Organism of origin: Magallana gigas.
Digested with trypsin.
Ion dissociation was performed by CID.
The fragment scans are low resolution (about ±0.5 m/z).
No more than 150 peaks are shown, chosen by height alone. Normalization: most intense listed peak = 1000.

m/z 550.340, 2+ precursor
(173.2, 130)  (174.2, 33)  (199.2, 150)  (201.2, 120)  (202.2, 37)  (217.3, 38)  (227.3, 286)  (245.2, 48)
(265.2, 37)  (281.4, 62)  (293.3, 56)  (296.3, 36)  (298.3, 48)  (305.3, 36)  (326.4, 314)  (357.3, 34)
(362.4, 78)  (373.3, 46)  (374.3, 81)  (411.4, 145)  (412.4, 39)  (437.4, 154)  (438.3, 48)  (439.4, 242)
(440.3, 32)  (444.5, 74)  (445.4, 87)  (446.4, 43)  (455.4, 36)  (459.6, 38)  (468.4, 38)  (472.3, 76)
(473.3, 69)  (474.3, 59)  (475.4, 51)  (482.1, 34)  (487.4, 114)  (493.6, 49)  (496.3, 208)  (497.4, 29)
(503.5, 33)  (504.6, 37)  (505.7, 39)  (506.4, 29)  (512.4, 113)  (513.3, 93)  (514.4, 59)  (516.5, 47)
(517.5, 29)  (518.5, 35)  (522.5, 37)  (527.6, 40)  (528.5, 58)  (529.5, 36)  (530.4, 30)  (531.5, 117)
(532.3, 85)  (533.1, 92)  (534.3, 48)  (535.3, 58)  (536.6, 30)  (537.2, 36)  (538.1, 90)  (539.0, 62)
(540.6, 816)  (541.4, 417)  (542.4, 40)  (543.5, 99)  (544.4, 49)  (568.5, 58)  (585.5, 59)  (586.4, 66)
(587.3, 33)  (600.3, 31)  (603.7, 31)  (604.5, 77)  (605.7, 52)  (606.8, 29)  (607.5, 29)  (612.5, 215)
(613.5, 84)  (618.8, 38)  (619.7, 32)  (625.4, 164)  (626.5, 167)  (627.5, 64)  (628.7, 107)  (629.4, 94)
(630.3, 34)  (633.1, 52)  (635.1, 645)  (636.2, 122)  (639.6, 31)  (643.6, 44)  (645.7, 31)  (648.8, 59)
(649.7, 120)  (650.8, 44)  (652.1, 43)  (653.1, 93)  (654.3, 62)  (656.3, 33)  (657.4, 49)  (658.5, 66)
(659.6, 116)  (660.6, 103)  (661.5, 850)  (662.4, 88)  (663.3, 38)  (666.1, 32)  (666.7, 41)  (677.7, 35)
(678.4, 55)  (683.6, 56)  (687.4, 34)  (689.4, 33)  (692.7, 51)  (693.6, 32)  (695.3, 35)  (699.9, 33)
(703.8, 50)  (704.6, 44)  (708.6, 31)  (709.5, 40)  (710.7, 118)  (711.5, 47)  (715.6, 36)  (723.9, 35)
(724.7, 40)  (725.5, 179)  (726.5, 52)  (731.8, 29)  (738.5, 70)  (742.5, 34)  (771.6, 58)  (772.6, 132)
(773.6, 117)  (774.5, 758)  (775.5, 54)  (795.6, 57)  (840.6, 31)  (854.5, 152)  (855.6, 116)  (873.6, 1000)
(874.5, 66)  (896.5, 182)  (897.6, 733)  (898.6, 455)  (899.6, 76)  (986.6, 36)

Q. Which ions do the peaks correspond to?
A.
305.3 y3
362.4 y4
661.5 y7
774.5 y8
873.6 y9
437.4 y9(2+)
986.6 y10
227.3 b2
326.4 b3
439.4 b4
496.3 b5
625.4 b6
738.5 b7
795.6 b8
896.5 b9
199.2 a2
298.3 a3
411.4 a4
440.3 b4 isotope
497.4 b5 isotope
662.4 y7 isotope
775.5 y8 isotope
874.5 y9 isotope

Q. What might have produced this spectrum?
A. {"ILVIGELGTGK": "secure"}

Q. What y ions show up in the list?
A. y3, y4, y7, y8, y9 and y10.

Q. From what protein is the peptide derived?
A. Ras-related protein Rab (CGI_10013631, K1QVN4), residues 21 to 31; the same sequence is also encoded elsewhere (other genes: 2).

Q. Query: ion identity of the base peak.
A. m/z 873.6 corresponds to y9, i.e. the last 9 residues (VIGELGTGK), charge 1+.